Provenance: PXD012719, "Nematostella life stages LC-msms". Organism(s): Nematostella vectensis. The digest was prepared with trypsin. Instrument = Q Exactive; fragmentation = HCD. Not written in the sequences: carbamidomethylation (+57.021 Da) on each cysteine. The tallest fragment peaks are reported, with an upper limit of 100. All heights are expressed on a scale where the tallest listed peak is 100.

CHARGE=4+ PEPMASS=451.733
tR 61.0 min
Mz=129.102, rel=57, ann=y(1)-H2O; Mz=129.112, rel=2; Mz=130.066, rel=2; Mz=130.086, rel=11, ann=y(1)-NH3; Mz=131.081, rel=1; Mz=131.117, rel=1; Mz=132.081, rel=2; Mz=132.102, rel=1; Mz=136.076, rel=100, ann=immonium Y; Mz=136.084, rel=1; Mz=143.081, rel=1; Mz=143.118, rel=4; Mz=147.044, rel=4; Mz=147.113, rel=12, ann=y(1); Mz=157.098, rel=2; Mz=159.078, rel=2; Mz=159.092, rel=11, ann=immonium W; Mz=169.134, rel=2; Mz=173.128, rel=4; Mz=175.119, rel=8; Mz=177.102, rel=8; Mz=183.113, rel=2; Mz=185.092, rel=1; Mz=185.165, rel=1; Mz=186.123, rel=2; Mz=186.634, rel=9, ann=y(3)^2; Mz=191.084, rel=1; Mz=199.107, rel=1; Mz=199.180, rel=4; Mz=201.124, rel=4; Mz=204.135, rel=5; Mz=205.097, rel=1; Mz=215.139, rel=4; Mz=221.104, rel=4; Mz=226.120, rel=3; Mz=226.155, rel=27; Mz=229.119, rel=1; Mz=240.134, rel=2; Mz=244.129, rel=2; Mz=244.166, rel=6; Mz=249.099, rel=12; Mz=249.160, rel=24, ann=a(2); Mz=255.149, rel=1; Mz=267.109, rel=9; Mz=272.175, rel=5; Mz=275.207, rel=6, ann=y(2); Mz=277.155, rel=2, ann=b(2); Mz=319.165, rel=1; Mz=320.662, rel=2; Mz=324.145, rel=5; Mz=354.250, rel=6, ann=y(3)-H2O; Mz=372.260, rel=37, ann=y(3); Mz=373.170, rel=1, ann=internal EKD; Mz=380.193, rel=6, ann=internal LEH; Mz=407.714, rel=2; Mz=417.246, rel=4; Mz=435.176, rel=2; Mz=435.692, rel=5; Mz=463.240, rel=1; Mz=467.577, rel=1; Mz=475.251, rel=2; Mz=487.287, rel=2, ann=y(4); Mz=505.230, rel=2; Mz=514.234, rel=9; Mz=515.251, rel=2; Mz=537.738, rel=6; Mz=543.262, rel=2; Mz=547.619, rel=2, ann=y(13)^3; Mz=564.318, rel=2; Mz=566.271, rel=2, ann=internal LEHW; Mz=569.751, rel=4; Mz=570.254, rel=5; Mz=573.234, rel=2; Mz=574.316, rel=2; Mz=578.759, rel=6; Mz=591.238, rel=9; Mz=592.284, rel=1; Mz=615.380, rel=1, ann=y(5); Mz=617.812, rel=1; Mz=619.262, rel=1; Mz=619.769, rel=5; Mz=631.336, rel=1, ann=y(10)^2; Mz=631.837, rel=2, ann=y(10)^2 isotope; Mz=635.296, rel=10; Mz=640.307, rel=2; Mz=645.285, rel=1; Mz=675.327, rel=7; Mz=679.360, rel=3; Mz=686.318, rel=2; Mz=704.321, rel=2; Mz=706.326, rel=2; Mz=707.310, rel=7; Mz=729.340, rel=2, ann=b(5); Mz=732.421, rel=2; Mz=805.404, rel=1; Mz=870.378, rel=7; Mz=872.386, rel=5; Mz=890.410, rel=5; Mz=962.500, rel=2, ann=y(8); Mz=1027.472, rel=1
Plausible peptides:
* YLEHWLSMEKDPKK (very high, 99%)
PTMs: none | Elemental formula: C83H126N20O23S | Monoisotopic mass: 1802.9025 Da | Matched intensity: 51% | Cleavages seen: 10 of 13 | Neutral mass: 1802.903 Da